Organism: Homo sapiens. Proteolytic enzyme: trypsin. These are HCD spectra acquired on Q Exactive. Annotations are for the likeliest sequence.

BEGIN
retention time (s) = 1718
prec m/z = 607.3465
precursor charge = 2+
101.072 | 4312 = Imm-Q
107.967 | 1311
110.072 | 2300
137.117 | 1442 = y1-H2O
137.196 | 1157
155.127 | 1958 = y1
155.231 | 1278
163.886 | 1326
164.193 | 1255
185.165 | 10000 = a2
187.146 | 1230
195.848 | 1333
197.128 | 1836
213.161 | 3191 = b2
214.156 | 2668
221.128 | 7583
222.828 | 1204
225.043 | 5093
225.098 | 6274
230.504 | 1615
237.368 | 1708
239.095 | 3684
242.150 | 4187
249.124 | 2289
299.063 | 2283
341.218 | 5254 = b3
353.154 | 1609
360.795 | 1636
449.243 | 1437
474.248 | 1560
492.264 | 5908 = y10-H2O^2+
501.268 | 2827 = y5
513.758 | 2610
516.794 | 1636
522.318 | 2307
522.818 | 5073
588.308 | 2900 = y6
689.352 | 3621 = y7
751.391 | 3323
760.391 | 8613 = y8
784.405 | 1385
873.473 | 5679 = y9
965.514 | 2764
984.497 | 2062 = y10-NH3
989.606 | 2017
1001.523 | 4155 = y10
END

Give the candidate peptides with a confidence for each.
* VIQIATSSSTAK(+8) | confident, 99%